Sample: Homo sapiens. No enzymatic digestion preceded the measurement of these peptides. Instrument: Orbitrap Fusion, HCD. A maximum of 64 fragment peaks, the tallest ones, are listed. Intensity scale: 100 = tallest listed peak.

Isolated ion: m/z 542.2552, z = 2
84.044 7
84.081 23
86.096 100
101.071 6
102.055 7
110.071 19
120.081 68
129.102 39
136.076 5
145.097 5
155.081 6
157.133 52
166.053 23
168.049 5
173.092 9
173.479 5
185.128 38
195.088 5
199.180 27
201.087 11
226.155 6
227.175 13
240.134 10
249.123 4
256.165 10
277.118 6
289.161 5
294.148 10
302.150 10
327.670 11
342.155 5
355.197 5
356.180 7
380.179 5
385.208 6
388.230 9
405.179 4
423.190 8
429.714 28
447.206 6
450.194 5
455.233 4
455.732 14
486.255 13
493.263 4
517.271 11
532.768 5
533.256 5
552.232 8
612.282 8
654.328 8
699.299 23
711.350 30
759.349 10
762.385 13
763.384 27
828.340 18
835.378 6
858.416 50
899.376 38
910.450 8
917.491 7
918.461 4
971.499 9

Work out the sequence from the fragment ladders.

The precursor appears at m/z 542.2552 with charge 2+; its neutral mass is 1082.496 Da.

y ions: C-terminus first, starting mass water plus a proton (19.018):
y1 166.053: +147.035 = M(+15.99)
y2 294.148: +128.095 = K
y3 423.190: +129.042 = E
y4 552.232: +129.042 = E
y5 699.299: +147.067 = F
y6 828.340: +129.041 = E
y7 899.376: +71.036 = A
Subtract the last y ion from the whole peptide (MH+): 184.13 = a gap that could be A + L/I

b-ion series, N-terminus onward, starting at 1.007 (a proton):
b2 185.128: +184.121 = a gap that could be A + L/I
b3 256.165: +71.037 = A
b4 385.208: +129.043 = E
b 918.461: +533.253 = a gap, not read here
Spacing between the final b ion and MH+ minus water: 147.03 = M(+15.99)

Together the steps give [184.121]AEFEEKM(+15.99), with each open stretch written as its mass.

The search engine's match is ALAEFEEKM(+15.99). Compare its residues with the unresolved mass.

AL weighs 184.121, for the gap of 184.121.
The whole peptide comes to 1082.495 Da, against 1082.496 measured.

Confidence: 0.99
Fragment assignments:
166.053 → y1
294.148 → y2
423.190 → y3
552.232 → y4
699.299 → y5
828.340 → y6
899.376 → y7
450.194 → y7++
185.128 → b2
256.165 → b3
385.208 → b4
918.461 → b8
277.118 → y2-NH3
405.179 → y3-H2O
835.378 → y7-CH4SO
157.133 → a2
173.092 → internal-AE-CO
201.087 → internal-AE
84.044 → immonium E-H2O
84.081 → immonium K-NH3
86.096 → immonium L/I
102.055 → immonium E
120.081 → immonium F
Probable co-eluting peptide: ILFGHENRV, charge 2, m/z 542.80; its peaks: b2 227.175, y3 388.230, y4 517.271, y5 654.328, y6 711.350, y7 858.416, y8 971.499